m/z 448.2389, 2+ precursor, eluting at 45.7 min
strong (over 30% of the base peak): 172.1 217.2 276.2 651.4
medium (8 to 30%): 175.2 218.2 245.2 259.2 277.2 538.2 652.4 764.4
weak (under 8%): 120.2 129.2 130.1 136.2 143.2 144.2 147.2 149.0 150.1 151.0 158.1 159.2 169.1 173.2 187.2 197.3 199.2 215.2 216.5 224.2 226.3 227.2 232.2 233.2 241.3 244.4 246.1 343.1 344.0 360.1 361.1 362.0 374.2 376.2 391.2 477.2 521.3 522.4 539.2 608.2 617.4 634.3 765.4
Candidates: {"MLLFDTR": "99%"}
PTMs: none
Elemental formula: C40H66N10O11S
Calculated mass: 894.4633 Da
Share of listed intensity explained: 70%
Source protein: N5-carboxyaminoimidazole ribonucleotide synthase (purK, A0ABY0LZH6)
Location: 35-41
Precursor neutral mass: 894.463 Da
Marked peaks: 175.2 y(1); 276.2 y(2); 391.2 y(3); 538.2 y(4); 651.4 y(5); 764.4 y(6); 245.2 b(2); 158.1 y(1)-NH3; 259.2 y(2)-NH3; 374.2 y(3)-NH3; 227.2 b(2)-H2O; 217.2 a(2); 120.2 imm. F; 539.2 y(4) 13C; 652.4 y(5) 13C; 765.4 y(6) 13C

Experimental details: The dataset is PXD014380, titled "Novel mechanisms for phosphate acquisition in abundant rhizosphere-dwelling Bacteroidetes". Taxonomy: Flavobacterium sp. 316. Recorded for this sample: strain: DSM2064 (UW101); treatment: phosphate replete; dose: 1.4 mM KH2PO4; medium: Minimal A medium with glucose. enzyme=trypsin. The spectra were recorded on Orbitrap Fusion ETD. Fragment tolerance: 0.5 m/z.